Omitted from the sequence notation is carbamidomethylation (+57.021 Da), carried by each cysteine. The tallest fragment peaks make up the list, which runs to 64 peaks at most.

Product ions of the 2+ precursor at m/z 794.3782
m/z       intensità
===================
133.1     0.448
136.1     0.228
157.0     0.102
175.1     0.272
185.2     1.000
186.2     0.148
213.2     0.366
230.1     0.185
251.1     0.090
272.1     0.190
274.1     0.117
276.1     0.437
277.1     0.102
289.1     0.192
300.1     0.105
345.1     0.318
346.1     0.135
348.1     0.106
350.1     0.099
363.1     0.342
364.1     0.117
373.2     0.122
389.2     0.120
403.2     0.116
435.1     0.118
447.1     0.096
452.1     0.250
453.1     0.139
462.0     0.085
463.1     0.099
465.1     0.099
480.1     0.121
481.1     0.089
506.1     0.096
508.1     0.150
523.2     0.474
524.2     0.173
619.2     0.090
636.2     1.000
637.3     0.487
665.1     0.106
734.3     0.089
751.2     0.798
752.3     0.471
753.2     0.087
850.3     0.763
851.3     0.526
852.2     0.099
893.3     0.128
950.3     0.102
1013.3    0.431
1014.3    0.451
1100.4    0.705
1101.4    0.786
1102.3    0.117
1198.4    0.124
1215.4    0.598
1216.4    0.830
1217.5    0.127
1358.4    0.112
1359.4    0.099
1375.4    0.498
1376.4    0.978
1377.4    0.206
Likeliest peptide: VLCDSYVDLAYNR
How sure: very high, 99%
Mass error: +1.2 ppm | Share of listed intensity explained: 56% | Backbone bonds with an ion: 11 of 12 | Observed mass: 1586.742 Da | Stretches of unproven order: V1-L2
Annotation: 136.1 [imm(Y)]; 157.0 [y1-H2O]; 175.1 [y1]; 185.2 [a2]; 213.2 [b2]; 289.1 [y2]; 345.1 [a3]; 373.2 [b3]; 435.1 [y3-NH3]; 452.1 [y3]; 506.1 [y4-NH3]; 523.2 [y4]; 524.2 [y4 13C]; 619.2 [y5-NH3]; 636.2 [y5]; 637.3 [y5 13C]; 734.3 [y6-NH3]; 751.2 [y6]; 752.3 [y6 13C]; 850.3 [y7]; 851.3 [y7 13C]; 1013.3 [y8]; 1100.4 [y9]; 1198.4 [y10-NH3]; 1215.4 [y10]; 1375.4 [y11]

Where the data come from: Species: Plasmodium berghei anka. Sample details: strain: ANKA; extract: anti-HA co-immunoprecipitation. Low-resolution MS/MS; allow 0.5 m/z on fragment masses.